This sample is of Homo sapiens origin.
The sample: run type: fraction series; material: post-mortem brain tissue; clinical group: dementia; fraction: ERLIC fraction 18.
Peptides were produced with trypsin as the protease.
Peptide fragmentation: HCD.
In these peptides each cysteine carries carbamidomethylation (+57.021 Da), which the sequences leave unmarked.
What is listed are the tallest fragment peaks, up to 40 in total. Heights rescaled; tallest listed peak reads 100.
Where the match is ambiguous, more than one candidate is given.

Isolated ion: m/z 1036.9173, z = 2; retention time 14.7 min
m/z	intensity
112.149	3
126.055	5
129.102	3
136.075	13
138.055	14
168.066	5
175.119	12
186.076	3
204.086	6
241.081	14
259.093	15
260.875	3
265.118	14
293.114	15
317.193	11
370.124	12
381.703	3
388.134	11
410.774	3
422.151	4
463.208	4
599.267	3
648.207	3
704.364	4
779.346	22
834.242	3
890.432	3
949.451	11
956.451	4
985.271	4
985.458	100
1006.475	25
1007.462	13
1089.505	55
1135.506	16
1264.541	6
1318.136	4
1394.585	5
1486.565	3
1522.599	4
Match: YEEEEEEEGGLSTQQCR
Estimated confidence: secure
Molecular formula: C82H125N23O38S; Bond coverage: 9 of 16; From protein: Prickle-like protein 2 (PRICKLE2, Q7Z3G6); Position in protein: 503-519; Species: Homo sapiens; Measured neutral mass: 2071.820 Da; Stretches of unproven order: Y1-E2, G10-L11, S12-Q14, Q15-C16
Peaks accounted for:
175.119 y1
463.208 y3
779.346 y6
949.451 y8
1006.475 y9
1135.506 y10
1264.541 y11
293.114 b2
422.151 b3
265.118 a2
370.124 internal EEE-H2O
388.134 internal EEE
136.075 immonium Y